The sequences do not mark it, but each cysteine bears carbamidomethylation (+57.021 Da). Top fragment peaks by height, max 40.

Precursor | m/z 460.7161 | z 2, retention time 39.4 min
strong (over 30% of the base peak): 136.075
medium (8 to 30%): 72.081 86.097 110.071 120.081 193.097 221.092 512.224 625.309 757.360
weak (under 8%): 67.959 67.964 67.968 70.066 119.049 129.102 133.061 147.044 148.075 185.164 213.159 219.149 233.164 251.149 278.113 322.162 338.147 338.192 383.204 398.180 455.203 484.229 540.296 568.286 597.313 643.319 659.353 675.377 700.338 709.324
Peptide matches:
  YGGPYHIGG (0.99)
Calculated monoisotopic mass: 919.4188 Da; Source protein: Filamin-A (FLNA, P21333); Order not fixed by the main ion series: P4-Y5
Matched peaks: 136.075: immonium Y; 86.097: immonium L/I; 221.092: b2+; 757.360: y8+; 193.097: a2+; 110.071: immonium H; 568.286: internal PYHIG; 383.204: y4+; 70.066: immonium P; 322.162: y6++; 251.149: internal HI; 700.338: y7+; 133.061: y2+; 643.319: y6+; 398.180: internal PYH; 455.203: internal GPYH; 278.113: b3+; 338.147: b6++

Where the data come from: The sample was obtained from Homo sapiens. The sample: run type: fraction series; material: primary fibroblasts, quiescent; genotype: mixed 1:1: Atg5 knockout and wild type with vector; method: SILAC 13C6 Arg/Lys heavy (wild type) vs light (Atg5-/-), high-pH fractionation, Q Exactive; silac mix: heavy wild type plus vector, light Atg5-/-; fraction: fraction 4. Fragmentation type: HCD.